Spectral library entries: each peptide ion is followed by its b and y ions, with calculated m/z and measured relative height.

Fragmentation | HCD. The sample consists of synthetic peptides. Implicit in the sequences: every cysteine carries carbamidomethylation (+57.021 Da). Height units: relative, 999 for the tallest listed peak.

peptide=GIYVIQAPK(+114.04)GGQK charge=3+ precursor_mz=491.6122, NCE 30
147.113/60 y1
171.113/210 b2
275.171/20 y2
332.193/30 y3
334.176/180 b3
364.706/350 y6²⁺
389.214/170 y4
400.225/110 y7²⁺
433.245/50 b4
464.254/90 y8²⁺
520.796/280 y9²⁺
546.329/20 b5
570.330/80 y10²⁺
631.352/80 y5
651.862/100 y11²⁺
728.405/999 y6
799.442/779 y7
927.501/320 y8
1040.585/280 y9

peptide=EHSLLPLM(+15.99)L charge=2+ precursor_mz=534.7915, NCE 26
132.102/280 y1
267.109/140 b2
279.137/709 y2
339.184/340 b6²⁺
395.727/200 b7²⁺
467.225/240 b4
469.244/380 b8²⁺
489.274/619 y4
580.309/999 b5
677.362/180 b6
790.446/669 b7
937.481/140 b8

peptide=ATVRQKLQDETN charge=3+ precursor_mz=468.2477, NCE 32
133.061/999 y1
173.092/150 b2
234.108/70 y2
399.253/90 b7²⁺
428.262/140 b4
463.283/140 b8²⁺
520.796/430 b9²⁺
556.320/210 b5
585.317/100 b10²⁺
635.841/40 b11²⁺
684.415/200 b6
797.499/140 b7
925.558/90 b8
1040.585/30 b9

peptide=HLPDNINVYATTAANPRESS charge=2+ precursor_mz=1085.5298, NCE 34
251.150/999 b2
463.230/20 b4
575.278/150 y5
577.273/30 b5
689.321/60 y6
690.357/40 b6
760.358/70 y7
804.400/20 b7
831.396/60 y8
903.468/20 b8
932.443/80 y9
960.458/30 y18²⁺
1017.000/10 y19²⁺
1033.491/160 y10
1066.532/10 b9
1104.528/200 y11
1267.591/310 y12
1366.660/90 y13
1480.703/220 y14
1593.787/40 y15
1707.830/90 y16
1822.857/20 y17
1919.909/380 y18

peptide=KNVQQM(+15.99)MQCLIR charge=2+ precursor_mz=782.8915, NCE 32
175.119/999 y1
243.145/349 b2
288.203/238 y2
342.214/492 b3
401.287/174 y3
470.272/95 b4
561.318/286 y4
689.376/333 y5
820.417/539 y6
967.452/428 y7
1004.465/286 b8
1095.511/492 y8
1223.569/555 y9
1322.638/317 y10
1390.664/95 b11
1436.681/206 y11